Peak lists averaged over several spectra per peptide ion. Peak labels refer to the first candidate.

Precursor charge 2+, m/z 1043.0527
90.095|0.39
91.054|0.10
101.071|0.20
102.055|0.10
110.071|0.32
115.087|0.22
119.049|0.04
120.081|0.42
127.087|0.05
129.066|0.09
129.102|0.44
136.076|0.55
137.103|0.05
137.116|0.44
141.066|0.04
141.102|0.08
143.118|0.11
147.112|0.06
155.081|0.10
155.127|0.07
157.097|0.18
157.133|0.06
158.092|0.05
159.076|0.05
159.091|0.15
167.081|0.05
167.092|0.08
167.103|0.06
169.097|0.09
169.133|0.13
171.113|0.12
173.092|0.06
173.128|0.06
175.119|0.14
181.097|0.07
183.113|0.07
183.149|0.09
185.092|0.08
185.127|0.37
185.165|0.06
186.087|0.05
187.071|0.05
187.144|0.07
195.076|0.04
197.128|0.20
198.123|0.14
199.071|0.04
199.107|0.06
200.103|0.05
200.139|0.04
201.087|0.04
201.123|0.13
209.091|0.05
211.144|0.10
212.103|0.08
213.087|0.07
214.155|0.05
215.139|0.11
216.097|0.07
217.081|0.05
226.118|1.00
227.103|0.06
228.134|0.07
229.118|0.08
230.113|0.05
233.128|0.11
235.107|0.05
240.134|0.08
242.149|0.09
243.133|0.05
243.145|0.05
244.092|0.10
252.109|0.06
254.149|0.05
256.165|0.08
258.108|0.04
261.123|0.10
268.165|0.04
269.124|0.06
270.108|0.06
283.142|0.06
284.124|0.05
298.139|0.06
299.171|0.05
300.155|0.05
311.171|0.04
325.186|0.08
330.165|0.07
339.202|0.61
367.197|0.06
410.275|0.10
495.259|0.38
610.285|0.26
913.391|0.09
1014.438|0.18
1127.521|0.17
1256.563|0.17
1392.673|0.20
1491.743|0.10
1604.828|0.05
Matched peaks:
imm Q: 101.071
imm E: 102.055
imm F: 120.081
a2+: 129.102
imm Y: 136.076
b2+: 157.097
y1+: 185.127
b3+: 256.165
internal VPQ: 325.186
internal PQL: 339.202
y3+: 495.259
y4+: 610.285
y7+: 913.391
y8+: 1014.438
y9+: 1127.521
y10+: 1256.563
y11+: 1392.673
y12+: 1491.743
y13+: 1604.828
Best hit: GVVPQLVK[Label:13C(6)15N(2)]EITSTDDFYR[Label:13C(6)15N(4)]
Reliability: 99%
PTMs: a heavy SILAC label on K8 and a heavy SILAC label on R18; Elemental formula: C81[13C]12H147N17[15N]6O30; Calculated mass: 2084.0909 Da; Intensity explained: 37%; Protein: Pyruvate kinase I (pykF, P0AD61); Residues: 414-431; Protein's organism: Escherichia coli; Residues whose order the peaks leave open: G1-V2, P4-Q5, S12-D14, F16-Y17

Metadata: organism=Escherichia coli. Fragmentation was carried out by HCD.